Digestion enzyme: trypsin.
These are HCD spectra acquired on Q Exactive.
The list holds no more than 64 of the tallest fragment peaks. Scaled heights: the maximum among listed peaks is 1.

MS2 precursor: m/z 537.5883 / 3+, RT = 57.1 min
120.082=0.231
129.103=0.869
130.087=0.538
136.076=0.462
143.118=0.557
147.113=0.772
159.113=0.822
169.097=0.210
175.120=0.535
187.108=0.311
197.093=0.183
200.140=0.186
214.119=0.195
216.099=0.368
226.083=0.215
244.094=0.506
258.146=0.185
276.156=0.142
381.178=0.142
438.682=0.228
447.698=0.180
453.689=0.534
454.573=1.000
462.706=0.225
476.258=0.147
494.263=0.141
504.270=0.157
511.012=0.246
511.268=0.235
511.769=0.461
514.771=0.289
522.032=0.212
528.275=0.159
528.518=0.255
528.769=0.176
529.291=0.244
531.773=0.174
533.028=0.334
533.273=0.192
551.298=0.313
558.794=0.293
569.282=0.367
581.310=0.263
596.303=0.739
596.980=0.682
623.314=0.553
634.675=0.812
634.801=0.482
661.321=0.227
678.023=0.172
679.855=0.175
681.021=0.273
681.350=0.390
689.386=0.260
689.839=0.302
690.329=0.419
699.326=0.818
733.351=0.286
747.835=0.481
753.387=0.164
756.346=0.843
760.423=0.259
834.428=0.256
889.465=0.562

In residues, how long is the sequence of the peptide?
Number of residues: 13.

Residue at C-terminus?
K (lysine).

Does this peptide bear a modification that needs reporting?
The answer is no.

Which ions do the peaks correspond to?
129.10 is y1-H2O; 130.09 is y1-NH3; 136.08 is imm(Y); 147.11 is y1; 197.09 is b2-NH3; 214.12 is b2; 258.15 is y2-H2O; 276.16 is y2; 511.77 is y8++; 569.28 is y9++; 634.80 is y10++; 699.33 is y11++; 747.84 is y12-NH3++; 756.35 is y12++

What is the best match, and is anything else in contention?
VNEMDGERLQYEK
Match confidence: 99%
Next best: nothing close